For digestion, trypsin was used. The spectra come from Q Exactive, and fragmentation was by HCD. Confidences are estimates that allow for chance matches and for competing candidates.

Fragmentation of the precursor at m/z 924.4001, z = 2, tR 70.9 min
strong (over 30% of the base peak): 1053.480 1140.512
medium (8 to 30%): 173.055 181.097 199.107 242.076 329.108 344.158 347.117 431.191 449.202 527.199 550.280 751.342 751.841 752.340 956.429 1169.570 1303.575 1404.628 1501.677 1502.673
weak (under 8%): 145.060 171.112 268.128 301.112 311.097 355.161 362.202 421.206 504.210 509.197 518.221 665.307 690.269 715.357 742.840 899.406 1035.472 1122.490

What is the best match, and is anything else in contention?
[+43.0058]-ESSPTYSPGFSDSTSGAK
Confidence: strong, 85%
Next best: none of these [very weak, 15%]

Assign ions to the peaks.
m/z 145.060: a1
m/z 171.112: PT-CO internal
m/z 173.055: b1
m/z 181.097: PT-H2O internal
m/z 199.107: PT internal
m/z 242.076: b2-H2O
m/z 329.108: b3-H2O
m/z 347.117: b3
m/z 362.202: y4
m/z 449.202: SPTY internal
m/z 504.210: PGFSD internal
m/z 550.280: y6
m/z 665.307: y7
m/z 690.269: b6-H2O
m/z 751.342: y15 2+
m/z 751.841: y15 2+ 13C
m/z 752.340: y8
m/z 899.406: y9
m/z 956.429: y10
m/z 1035.472: y11-H2O
m/z 1053.480: y11
m/z 1140.512: y12
m/z 1303.575: y13
m/z 1404.628: y14
m/z 1501.677: y15
m/z 1502.673: y15 13C

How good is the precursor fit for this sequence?
The calculated m/z comes out at 924.4001, for an error of 0.0 ppm.